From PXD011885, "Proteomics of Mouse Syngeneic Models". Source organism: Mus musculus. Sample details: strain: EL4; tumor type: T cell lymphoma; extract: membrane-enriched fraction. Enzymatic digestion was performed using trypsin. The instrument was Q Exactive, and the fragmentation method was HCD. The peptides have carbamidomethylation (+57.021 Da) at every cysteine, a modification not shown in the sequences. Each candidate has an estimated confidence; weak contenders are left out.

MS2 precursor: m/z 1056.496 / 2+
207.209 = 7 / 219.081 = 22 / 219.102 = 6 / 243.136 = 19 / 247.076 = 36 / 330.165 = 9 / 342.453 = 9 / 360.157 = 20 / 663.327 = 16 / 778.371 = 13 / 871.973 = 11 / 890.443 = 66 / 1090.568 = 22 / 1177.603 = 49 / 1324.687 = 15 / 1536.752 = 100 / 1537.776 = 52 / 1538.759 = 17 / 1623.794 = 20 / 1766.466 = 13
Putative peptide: DMLESPDFSTVLNTCLNR, high
PTMs: only the fixed ones | Theoretical neutral mass: 2110.9663 Da | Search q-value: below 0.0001 | Source protein: Peroxisomal biogenesis factor 3 (Pex3, Q9QXY9) | Species: Mus musculus | Measured neutral mass: 2110.977 Da | Residues whose order the peaks leave open: D1-M2, P6-D7, T10-V11, L12-N13, T14-R18
Assigned peaks: 1536.752: y13 | 890.443: y7 | 1177.603: y10 | 247.076: b2 | 219.081: a2 | 1090.568: y9 | 1623.794: y14 | 360.157: b3 | 243.136: internal LE | 663.327: y5 | 1324.687: y11 | 330.165: internal LES